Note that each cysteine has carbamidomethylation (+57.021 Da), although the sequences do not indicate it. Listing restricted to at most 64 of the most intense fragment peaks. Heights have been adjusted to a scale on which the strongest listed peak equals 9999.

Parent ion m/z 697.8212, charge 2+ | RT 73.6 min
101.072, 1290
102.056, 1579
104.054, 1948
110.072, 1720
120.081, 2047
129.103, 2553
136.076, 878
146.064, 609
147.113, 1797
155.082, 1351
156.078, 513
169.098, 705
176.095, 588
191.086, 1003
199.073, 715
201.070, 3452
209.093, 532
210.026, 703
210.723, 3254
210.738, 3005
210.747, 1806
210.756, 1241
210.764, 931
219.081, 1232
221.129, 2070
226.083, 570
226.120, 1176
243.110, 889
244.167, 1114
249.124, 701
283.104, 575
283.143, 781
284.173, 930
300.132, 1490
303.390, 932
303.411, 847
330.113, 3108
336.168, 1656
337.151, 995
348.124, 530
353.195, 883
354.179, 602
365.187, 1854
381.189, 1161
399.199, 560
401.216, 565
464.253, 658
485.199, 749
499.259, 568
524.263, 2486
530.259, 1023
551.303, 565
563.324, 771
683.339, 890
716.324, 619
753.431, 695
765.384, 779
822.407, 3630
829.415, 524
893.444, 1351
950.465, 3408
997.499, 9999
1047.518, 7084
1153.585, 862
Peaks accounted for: y1 +K (147.113), y3 +SM (365.187), y4 +V (464.253), y5 +V (563.324), y7 +SD (765.384), y8 +G (822.407), y9 +A (893.444), y10 +G (950.465), y11 +P (1047.518), y11(2+) (524.263), b2 +MS (219.081), b3 +E (348.124), y1-18 (129.103), b2-18 (201.070), b3-18 (330.113), a2 (191.086), int. PGA (226.120), int. PGAG (283.143), int. PGAGSD (485.199), imm(E) (102.056), imm(M) (104.054)
Putative peptide: MSEPGAGSDVVSMK
Match probability: 0.99
Modified residues: none
Chemical formula: C56H95N15O22S2
Monoisotopic mass: 1393.6218 Da
Precursor error: +4.4 ppm
Matched intensity: 44%
Protein: Isovaleryl-CoA dehydrogenase, mitochondrial (Ivd, Q9VSL9)
Residues: 161-174
Protein's organism: Drosophila melanogaster
Cleavage: one end was not made by the enzyme
Order taken from the database: M1-S2, S8-D9, S12-M13

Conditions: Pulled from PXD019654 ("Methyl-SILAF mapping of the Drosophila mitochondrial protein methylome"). Sample source (organism): Drosophila melanogaster. Peptides were produced with trypsin as the protease. The fragmentation method was HCD.